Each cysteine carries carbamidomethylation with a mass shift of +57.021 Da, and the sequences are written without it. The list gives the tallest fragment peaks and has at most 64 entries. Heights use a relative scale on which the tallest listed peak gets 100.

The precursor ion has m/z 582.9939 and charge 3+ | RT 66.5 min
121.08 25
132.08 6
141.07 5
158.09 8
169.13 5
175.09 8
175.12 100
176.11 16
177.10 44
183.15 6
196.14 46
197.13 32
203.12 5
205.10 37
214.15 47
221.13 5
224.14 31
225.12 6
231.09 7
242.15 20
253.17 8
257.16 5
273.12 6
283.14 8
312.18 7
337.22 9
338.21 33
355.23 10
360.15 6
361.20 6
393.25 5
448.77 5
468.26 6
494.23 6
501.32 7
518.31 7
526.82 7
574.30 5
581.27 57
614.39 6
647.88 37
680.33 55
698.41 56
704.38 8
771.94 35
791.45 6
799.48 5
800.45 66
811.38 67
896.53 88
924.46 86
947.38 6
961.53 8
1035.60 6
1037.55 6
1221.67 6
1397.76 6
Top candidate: FGFTELRPGQIVQVR (99%)
Theoretical neutral mass: 1745.9577 Da; Precursor error: +1.2 ppm; Intensity explained: 49%; Bond coverage: 10 of 14; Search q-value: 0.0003; Precursor neutral mass: 1745.960 Da
Interpreted peaks: y(1)+ +R at 175.12, y(4)+ +VQV at 501.32, y(5)+ +I at 614.39, y(7)+ +GQ at 799.48, y(8)+ +P at 896.53, y(8)++ at 448.77, y(9)++ +R at 526.82, y(11)++ +EL at 647.88, y(12)++ +T at 698.41, y(13)++ +F at 771.94, y(14)++ +G at 800.45, b(2)+ +FG at 205.10, y(1)-NH3+ at 158.09, y(2)-NH3+ at 257.16, y(9)-NH3+ at 1035.60, y(9)-NH3++ at 518.31, y(14)-H2O++ at 791.45, a(2)+ at 177.10, internal QI-CO at 214.15, internal QI at 242.15, internal PGQ at 283.14

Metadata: The sample originates from Hyphomicrobium sp. MC8b. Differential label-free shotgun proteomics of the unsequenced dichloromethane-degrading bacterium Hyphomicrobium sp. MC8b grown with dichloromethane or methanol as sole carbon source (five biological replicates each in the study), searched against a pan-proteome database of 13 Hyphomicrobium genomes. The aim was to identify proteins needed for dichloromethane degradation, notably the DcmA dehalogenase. The proteins were cleaved with trypsin. Run on Q Exactive HF.